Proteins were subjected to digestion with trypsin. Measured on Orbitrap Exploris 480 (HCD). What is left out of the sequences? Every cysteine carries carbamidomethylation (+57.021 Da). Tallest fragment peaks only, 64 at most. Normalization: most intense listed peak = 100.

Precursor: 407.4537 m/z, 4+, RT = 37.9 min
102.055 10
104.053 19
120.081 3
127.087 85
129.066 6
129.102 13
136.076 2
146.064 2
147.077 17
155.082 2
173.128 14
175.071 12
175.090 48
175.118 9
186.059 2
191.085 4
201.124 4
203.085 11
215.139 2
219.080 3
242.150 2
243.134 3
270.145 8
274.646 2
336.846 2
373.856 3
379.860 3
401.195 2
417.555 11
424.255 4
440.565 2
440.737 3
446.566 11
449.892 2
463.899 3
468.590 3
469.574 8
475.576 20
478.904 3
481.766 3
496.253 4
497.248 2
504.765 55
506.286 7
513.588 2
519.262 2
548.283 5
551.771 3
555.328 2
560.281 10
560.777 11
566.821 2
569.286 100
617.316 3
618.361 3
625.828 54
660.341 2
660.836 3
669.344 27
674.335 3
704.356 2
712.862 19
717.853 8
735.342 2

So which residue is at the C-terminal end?
R = arginine.

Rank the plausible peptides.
{"AMSSIEGAKERYER": "99%"}

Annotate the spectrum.
E immonium 102.055
M immonium 104.053
int. GA 129.066
Y immonium 136.076
int. SS-CO 147.077
int. SI-CO 173.128
int. SS 175.071
a2 175.090
y1 175.118
int. MS-CO 191.085
int. SI 201.124
b2 203.085
int. IE-CO 215.139
int. MS 219.080
int. IE 243.134
y8+++ 336.846
y9+++ 379.860
y10+++ 417.555
y6++ 440.737
y11+++ 446.566
y12+++ 475.576
y8-NH3++ 496.253
y8++ 504.765
y13+++ 519.262
y9-H2O++ 560.281
y9-NH3++ 560.777
y9++ 569.286
y10-NH3++ 617.316
y10++ 625.828
y11-H2O++ 660.341
y11-NH3++ 660.836
y11++ 669.344
y12++ 712.862
y5-NH3 735.342

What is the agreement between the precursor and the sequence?
The computed m/z is 407.4531; the error is therefore +1.6 ppm.

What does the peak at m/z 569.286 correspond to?
Peak at m/z 569.286, assigned y9++: the last 9 residues (EGAKERYER), charge 2+.

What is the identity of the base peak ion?
m/z 569.286 = y9++; the last 9 residues (EGAKERYER), charge 2+.

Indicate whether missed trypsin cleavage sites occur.
2 found, after K9 and R11.